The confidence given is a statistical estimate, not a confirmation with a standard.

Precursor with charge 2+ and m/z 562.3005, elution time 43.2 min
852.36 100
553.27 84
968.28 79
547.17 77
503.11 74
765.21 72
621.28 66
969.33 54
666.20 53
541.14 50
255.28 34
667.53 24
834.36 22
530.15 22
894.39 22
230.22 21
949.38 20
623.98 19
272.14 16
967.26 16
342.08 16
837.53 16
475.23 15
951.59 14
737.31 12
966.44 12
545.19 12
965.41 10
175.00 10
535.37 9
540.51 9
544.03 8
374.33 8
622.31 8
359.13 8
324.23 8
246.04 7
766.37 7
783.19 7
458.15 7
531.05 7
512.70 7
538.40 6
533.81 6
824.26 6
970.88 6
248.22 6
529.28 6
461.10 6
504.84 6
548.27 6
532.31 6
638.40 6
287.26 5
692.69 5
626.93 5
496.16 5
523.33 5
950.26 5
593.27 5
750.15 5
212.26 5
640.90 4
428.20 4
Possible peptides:
1. (+229.16)-GSEYVSPR: 0.99
Modified residues: a TMT 6/10/11-plex tag on the N-terminus
Chemical formula: C46[13C]4H79N12[15N]O16
Calculated monoisotopic mass: 1122.5872 Da
Matched intensity: 49%
Bonds covered: 7 of 7
Protein match: Splicing factor 3B subunit 1 (PAPYR_8984, A0ABQ8UEZ7)
Location: 600-607
Neutral mass: 1122.586 Da
Order taken from the database: none
Labelled peaks:
y(1) 175.00
y(2) 272.14
b(1) 287.26
y(3)-17 342.08
y(3) 359.13
b(2) 374.33
y(4) 458.15
a(3) 475.23
b(3) 503.11
precursor-18(2+) 553.27
y(5) 621.28
y(5) isotope 622.31
b(4) 666.20
a(5) 737.31
b(5) 765.21
b(5) isotope 766.37
b(6)-18 834.36
y(7) 837.53
b(6) 852.36
b(7) 949.38
b(7) isotope 950.26

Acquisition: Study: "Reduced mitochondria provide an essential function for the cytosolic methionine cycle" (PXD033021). Origin (species): Paratrimastix pyriformis. The sample: material: cells; tmt channels: differential centrifugation subcellular fractions (LOPIT). Enzyme used for proteolysis: trypsin. Fragment spectra were generated by CID and measured on Orbitrap Fusion. Fragments were measured at unit resolution, so match them within 0.5 m/z.